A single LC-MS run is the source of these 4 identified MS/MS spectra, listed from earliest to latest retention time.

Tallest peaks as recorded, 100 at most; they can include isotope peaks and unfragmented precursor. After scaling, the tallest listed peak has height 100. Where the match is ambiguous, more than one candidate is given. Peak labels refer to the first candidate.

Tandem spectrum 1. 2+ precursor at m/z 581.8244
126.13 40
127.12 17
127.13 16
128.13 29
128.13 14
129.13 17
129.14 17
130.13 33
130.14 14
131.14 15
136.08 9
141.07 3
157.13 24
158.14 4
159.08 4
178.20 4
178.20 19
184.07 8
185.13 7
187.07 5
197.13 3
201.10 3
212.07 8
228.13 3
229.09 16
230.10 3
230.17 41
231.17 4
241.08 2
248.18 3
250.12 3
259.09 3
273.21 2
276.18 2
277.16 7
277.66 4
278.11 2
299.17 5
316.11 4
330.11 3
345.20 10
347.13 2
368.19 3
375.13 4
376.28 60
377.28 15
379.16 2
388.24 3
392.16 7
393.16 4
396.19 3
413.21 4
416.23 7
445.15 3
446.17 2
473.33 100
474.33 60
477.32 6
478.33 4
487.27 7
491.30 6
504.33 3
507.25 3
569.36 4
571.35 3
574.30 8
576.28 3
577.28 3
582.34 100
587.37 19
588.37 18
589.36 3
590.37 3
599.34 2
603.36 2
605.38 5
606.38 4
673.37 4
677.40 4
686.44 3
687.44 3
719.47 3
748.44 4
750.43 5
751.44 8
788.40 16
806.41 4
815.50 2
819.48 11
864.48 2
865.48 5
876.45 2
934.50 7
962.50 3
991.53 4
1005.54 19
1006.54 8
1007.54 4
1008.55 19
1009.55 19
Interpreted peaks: y2+ at 473.33; y1+ at 376.28; y2+ isotope at 474.33; whole tag at 230.17; reporter ion at 126.13; reporter ion at 130.13; reporter ion at 128.13; a2+ at 157.13; y3+ at 587.37; reporter ion at 129.13; reporter ion at 129.14; reporter ion at 127.12; reporter ion at 127.13; y1+ isotope at 377.28; reporter ion at 131.14; reporter ion at 130.14; reporter ion at 128.13; imm Y at 136.08; b2+ at 185.13; int(NNY) at 392.16; y4+ at 750.43; b3+ at 299.17; a2+ isotope at 158.14; b4+ at 413.21; int(NNY) isotope at 393.16; whole tag isotope at 231.17; y3-H2O+ at 569.36; b4-NH3+ at 396.19; b5+ at 576.28; y5+ at 864.48
Possible identities: {"AINNYNPK[TMT6plex]": "99%"}

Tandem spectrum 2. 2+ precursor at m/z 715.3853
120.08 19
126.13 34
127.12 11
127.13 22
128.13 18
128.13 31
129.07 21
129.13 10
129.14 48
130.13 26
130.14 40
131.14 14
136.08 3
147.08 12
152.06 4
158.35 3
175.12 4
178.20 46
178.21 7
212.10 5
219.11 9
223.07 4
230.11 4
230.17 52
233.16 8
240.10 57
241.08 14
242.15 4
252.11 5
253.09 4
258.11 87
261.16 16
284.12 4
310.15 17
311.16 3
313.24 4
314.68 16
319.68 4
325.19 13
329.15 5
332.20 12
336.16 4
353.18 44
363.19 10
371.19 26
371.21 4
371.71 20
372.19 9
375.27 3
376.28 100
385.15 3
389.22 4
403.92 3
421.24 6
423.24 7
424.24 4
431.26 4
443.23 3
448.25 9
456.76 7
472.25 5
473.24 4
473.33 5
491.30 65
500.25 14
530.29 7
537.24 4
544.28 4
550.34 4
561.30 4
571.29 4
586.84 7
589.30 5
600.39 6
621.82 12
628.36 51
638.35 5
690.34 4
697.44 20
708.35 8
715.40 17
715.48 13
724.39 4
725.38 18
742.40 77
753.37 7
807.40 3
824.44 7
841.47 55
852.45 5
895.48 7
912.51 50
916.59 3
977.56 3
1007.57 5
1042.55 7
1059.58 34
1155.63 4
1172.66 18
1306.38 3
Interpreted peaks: y1+ at 376.28; b2+ at 258.11; y4+ at 742.40; y2+ at 491.30; b2-H2O+ at 240.10; y5+ at 841.47; whole tag at 230.17; y3+ at 628.36; y6+ at 912.51; reporter ion at 129.14; b3-H2O+ at 353.18; reporter ion at 130.14; y7+ at 1059.58; reporter ion at 126.13; reporter ion at 128.13; reporter ion at 130.13; b3+ at 371.19; reporter ion at 127.13; imm F at 120.08; y4-NH3+ at 725.38; y8+ at 1172.66; reporter ion at 128.13; int(LF) at 261.16; reporter ion at 131.14; b4-H2O+ at 500.25; b2-NH3+ at 241.08; int(LFA) at 332.20; reporter ion at 127.12; reporter ion at 129.13; int(FA) at 219.11; y6-NH3++ at 448.25; int(LF-CO) at 233.16; y6++ at 456.76; y6-NH3+ at 895.48; y7++ at 530.29; y7-NH3+ at 1042.55; y8++ at 586.84; y5-NH3+ at 824.44; y5++ at 421.24; b5+ at 589.30; int(NH) at 252.11; int(HD) at 253.09; int(LFAV) at 431.26; int(QL) at 242.15; a2+ at 230.11; int(QLF) at 389.22; a5+ at 561.30; y8-NH3+ at 1155.63; y4-H2O+ at 724.39; b5-H2O+ at 571.29
Possible identities: {"EQLFAVNHDK[TMT6plex]": "99%"}

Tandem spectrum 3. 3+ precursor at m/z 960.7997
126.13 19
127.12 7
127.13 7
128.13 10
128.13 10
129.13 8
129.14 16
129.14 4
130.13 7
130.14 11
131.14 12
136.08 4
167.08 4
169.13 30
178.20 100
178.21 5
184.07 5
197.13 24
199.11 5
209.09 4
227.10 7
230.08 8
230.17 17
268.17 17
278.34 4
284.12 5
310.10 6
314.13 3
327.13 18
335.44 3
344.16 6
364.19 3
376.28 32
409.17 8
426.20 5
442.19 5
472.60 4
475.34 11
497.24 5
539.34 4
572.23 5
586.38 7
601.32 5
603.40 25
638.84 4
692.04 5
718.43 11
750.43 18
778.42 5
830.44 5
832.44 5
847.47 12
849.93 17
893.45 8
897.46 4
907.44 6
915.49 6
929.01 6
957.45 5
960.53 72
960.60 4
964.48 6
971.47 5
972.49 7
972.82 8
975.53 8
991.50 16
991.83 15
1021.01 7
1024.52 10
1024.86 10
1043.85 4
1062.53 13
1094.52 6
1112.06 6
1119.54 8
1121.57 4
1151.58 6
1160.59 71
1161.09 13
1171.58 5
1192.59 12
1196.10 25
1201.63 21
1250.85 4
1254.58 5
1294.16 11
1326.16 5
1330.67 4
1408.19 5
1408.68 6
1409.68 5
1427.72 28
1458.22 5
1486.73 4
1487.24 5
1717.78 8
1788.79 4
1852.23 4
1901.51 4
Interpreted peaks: y18-CH4SO++ at 1160.59; y1+ at 376.28; y10+ at 1427.72; y3+ at 603.40; y8+ at 1201.63; reporter ion at 126.13; b3+ at 327.13; whole tag at 230.17; y12++ at 849.93; int(PVA) at 268.17; reporter ion at 129.14; y16-CH4SO++ at 1062.53; y18-CH4SO++ isotope at 1161.09; reporter ion at 131.14; y18++ at 1192.59; y5+ at 847.47; reporter ion at 130.14; y2+ at 475.34; y4+ at 718.43; y21-CH4SO++ at 1294.16; reporter ion at 128.13; reporter ion at 128.13; b4-NH3+ at 409.17; b2+ at 230.08; y6+ at 975.53; reporter ion at 129.13; reporter ion at 127.13; reporter ion at 130.13; reporter ion at 127.12; y15++ at 1021.01; y3-NH3+ at 586.38; y13++ at 907.44; y16++ at 1094.52; b3-NH3+ at 310.10; int(PVM[Oxidation]) at 344.16; b5+ at 497.24; y14++ at 971.47; y21++ at 1326.16; y8++ at 601.32; b4+ at 426.20; y9+ at 1330.67; b14-CH4SO+ at 1486.73; reporter ion at 129.14
Possible identities: {"NDPVAPVM[Oxidation]VQDRDPEPEQEDQVK[TMT6plex]": "99%"}

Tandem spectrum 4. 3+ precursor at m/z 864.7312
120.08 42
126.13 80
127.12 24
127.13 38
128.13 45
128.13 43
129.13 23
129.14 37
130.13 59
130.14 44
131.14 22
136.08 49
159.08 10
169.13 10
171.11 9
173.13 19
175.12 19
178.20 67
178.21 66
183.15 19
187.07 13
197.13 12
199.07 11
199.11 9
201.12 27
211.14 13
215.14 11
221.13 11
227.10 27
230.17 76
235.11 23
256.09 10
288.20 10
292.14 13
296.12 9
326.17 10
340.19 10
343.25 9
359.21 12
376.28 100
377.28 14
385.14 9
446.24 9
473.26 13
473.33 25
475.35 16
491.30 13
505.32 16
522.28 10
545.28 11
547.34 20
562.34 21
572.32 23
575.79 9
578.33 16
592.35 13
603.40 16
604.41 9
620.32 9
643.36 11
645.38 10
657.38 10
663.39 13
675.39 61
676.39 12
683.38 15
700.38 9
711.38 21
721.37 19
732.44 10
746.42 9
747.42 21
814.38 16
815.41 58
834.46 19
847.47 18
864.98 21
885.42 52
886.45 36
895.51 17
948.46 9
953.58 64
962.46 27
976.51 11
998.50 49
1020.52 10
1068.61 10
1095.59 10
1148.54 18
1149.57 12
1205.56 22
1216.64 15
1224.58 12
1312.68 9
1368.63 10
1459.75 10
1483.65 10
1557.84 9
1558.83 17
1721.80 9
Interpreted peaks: y1+ at 376.28; reporter ion at 126.13; whole tag at 230.17; y4+ at 675.39; reporter ion at 130.13; b7+ at 815.41; imm Y at 136.08; reporter ion at 128.13; reporter ion at 130.14; reporter ion at 128.13; imm F at 120.08; reporter ion at 127.13; reporter ion at 129.14; b8+ at 886.45; y7+ at 962.46; reporter ion at 127.12; b4+ at 572.32; reporter ion at 129.13; reporter ion at 131.14; b11+ at 1205.56; b10+ at 1148.54; y3+ at 578.33; y1+ isotope at 377.28; y2+ at 491.30; b5+ at 643.36; b12+ at 1368.63; y4-H2O+ at 657.38; b13+ at 1483.65; b6+ at 700.38; b1+ at 343.25; int(GDDP) at 385.14
Possible identities: {"[TMT6plex]-IGGDAGDAFDGYDFGDDPSDK[TMT6plex]": "99%"}

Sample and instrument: Taxon: Mus musculus. Conditions of this sample: run type: fraction series; material: liver; genotype: Hlcs floxed; time: 24 h fasted; tmt mix: eGFP-injected control and iCre-injected Hlcs liver knockout; fraction: 20. Enzyme: trypsin. Instrument and fragmentation method: Orbitrap Fusion Lumos, HCD.